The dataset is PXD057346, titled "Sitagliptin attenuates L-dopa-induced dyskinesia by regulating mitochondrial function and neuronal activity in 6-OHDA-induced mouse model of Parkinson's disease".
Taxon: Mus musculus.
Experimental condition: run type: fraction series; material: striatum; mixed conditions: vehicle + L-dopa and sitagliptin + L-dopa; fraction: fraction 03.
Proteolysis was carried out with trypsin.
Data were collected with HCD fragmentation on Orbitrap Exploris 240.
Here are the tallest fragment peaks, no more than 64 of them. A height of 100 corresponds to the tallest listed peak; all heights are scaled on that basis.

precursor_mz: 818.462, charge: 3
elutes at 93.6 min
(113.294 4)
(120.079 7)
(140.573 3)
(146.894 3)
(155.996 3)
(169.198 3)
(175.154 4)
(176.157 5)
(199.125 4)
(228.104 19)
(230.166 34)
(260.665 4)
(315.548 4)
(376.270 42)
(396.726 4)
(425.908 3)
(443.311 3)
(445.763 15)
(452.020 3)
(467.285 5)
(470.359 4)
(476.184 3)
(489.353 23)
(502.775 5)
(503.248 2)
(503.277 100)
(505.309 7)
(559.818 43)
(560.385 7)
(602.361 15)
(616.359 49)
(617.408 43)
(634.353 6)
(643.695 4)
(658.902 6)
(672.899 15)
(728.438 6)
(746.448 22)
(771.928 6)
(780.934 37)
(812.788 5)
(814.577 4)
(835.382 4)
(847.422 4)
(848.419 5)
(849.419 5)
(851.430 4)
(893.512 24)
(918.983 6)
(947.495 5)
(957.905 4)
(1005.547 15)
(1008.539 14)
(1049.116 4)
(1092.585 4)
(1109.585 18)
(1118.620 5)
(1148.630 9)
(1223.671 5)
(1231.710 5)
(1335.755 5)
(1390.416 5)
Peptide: [TMT6plex]-TSK[TMT6plex]DDLLLTDFEGALK[TMT6plex] [99%]
Mods: a TMT 6/10/11-plex tag on the N-terminus, a TMT 6/10/11-plex tag on K3 and a TMT 6/10/11-plex tag on K16
Molecular formula: C102[13C]12H188N21[15N]3O34
Monoisotopic mass: 2452.4033 Da
Backbone bonds with an ion: 12 of 15
Organism: Mus musculus
Assigned peaks: 503.277 = b5²⁺, 616.359 = b7²⁺, 617.408 = y4, 559.818 = b6²⁺, 376.270 = y1, 780.934 = b10²⁺, 230.166 = intact tag, 893.512 = y6, 489.353 = y2, 746.448 = y5, 1109.585 = y8, 1005.547 = b5, 445.763 = b4²⁺, 672.899 = b8²⁺, 1008.539 = y7, 560.385 = y3, 120.079 = imm F, 918.983 = b12²⁺, 728.438 = y5-H2O, 771.928 = b10-H2O²⁺, 1231.710 = b7, 947.495 = b13²⁺, 1118.620 = b6, 812.788 = parent-NH3³⁺, 1335.755 = y10